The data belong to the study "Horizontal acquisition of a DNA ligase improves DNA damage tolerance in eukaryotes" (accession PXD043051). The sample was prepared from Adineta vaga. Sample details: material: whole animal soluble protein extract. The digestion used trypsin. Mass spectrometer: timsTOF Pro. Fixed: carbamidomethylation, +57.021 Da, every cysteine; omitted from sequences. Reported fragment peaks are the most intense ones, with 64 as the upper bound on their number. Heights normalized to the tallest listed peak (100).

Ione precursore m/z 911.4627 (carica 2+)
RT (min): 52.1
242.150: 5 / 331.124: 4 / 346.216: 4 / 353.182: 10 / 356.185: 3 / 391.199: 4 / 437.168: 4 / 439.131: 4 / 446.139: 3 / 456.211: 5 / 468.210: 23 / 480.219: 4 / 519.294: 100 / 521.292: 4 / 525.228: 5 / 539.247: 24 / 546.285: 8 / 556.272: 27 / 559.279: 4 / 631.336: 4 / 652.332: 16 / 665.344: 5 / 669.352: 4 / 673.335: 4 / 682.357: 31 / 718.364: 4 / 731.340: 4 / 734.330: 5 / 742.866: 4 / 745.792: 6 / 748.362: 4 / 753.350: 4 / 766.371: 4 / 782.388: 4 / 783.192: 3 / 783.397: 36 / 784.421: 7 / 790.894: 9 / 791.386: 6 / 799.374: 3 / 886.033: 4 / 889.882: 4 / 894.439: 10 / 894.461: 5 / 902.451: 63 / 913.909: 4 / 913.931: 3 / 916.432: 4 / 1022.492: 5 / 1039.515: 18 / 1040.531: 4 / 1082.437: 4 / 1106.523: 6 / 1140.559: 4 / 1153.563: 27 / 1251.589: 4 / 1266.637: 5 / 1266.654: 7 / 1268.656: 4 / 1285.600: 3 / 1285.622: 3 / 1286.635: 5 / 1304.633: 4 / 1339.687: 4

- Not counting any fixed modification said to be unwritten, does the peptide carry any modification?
  No modification to report.

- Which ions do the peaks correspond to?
  - y4, 519.294
- y5, 682.357
- y9, 1153.563
- y10, 1266.654
- y13++, 790.894
- b2, 242.150
- b5, 556.272
- b6, 669.352
- b7, 783.397
- b9, 1039.515
- b10, 1140.559
- y13-NH3++, 782.388
- b3-NH3, 353.182
- b4-NH3, 468.210
- b5-NH3, 539.247
- b6-NH3, 652.332
- b7-NH3, 766.371
- b8-NH3, 894.439
- b9-NH3, 1022.492
- b11-H2O, 1285.622
- p-H2O++, 902.451
- b11-H2O M+1, 1286.635

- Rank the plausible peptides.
  QIQDALNQQTYPQFK (almost certain, 99%)

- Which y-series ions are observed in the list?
  y4, y5, y9, y10 and y13.

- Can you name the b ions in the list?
  b2, b5, b6, b7, b9 and b10.